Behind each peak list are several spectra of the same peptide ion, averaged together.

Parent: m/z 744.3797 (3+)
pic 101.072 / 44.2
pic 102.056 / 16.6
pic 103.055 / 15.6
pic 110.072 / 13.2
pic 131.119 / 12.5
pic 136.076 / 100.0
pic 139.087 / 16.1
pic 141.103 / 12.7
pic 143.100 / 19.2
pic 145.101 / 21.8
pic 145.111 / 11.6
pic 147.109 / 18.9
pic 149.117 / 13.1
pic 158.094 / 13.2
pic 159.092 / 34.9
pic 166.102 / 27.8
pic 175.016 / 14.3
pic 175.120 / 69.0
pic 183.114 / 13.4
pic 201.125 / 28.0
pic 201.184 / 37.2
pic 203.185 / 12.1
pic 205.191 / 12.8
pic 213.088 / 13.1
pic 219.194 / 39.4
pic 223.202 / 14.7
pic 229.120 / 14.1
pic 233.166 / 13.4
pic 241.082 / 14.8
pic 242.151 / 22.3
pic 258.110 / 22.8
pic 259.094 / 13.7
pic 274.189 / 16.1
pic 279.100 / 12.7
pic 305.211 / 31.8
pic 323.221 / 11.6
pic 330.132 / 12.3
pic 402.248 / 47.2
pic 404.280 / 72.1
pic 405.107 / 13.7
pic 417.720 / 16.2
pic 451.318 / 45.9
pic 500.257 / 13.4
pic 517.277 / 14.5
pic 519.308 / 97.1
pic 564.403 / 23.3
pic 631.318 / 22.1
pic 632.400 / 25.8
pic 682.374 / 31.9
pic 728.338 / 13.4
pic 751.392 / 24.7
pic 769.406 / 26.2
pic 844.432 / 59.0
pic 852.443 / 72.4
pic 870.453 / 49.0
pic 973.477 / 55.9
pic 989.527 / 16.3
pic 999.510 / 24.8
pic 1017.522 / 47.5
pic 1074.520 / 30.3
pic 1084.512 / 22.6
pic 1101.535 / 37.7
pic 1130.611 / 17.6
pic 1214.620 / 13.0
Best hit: (+304.21)-VDYSTFLQEVNNDQVR (prob. 99%)
Calculated monoisotopic mass: 2230.1173 Da
Cleavages seen: 14 of 15
Protein's organism: Escherichia coli
Residues the ladder does not order: V10-N11
Ion assignments:
101.07	immonium Q
102.06	immonium E
136.08	immonium Y
158.09	y1-NH3
175.12	y1
201.13	internal-EV-CO
229.12	internal-EV
242.15	internal-LQ
258.11	internal-QE
274.19	y2
279.10	internal-DY
305.21	cleaved tag
402.25	y3
404.28	b1
517.28	y4
519.31	b2
631.32	y5
682.37	b3
728.34	y6-NH3
751.39	b4-H2O
769.41	b4
844.43	y7
852.44	b5-H2O
870.45	b5
973.48	y8
989.53	a6
999.51	b6-H2O
1017.52	b6
1084.51	y9-NH3
1101.54	y9
1130.61	b7
1214.62	y10

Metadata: Sampled organism(s): Escherichia coli. Peptides were fragmented with HCD.